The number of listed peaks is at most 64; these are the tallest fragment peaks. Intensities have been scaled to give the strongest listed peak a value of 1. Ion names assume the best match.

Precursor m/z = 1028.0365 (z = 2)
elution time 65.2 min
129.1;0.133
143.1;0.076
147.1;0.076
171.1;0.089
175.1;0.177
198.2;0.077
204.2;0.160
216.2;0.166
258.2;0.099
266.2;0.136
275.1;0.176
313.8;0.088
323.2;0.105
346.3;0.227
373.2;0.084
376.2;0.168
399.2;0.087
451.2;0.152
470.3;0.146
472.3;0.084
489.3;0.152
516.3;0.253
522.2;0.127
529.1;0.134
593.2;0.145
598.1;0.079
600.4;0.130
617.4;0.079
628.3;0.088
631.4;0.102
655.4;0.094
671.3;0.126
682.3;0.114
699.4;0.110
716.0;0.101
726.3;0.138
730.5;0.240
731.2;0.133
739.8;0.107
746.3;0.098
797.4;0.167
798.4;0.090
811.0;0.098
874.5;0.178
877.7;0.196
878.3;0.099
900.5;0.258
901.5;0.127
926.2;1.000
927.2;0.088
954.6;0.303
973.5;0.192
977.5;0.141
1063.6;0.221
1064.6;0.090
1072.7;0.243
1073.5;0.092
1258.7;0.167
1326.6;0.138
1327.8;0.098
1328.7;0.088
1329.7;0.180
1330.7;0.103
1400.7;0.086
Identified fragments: 147.1: y1; 204.2: y2; 275.1: y3; 346.3: y4; 516.3: y6; 631.4: y7; 746.3: y8; 874.5: y9; 973.5: y10; 1072.7: y11; 1258.7: y12; 1329.7: y13; 1400.7: y14; 877.7: y18^2; 926.2: y19^2; 954.6: y20^2; 399.2: b4; 470.3: b5; 655.4: b7; 726.3: b8; 797.4: b9; 258.2: y3-NH3; 798.4: b9 M+1; 1073.5: y11 M+1; 1330.7: y13 M+1
Hits:
* FGPPAGQAAWVVKDDGLAAGK, 99%
Chemical formula: C94H143N25O27
Monoisotopic mass: 2054.0585 Da
Mass error: -0.0 ppm
Matched intensity: 49%
Bonds covered: 18 of 20
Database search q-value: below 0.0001
Protein: Phosphoribosylamine--glycine ligase (purD, I7GFT2)
Location: 136-156
Order taken from the database: G6-Q7, G16-L17

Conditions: Sample from Mycolicibacterium smegmatis. Sample details: material: whole cells; medium: Middlebrook 7H9; time: mid-exponential phase (OD600 0.8); genotype: nagA deletion mutant. The digest was prepared with trypsin. Instrument: Orbitrap Fusion. MS2 resolution: low (0.5 m/z tolerance).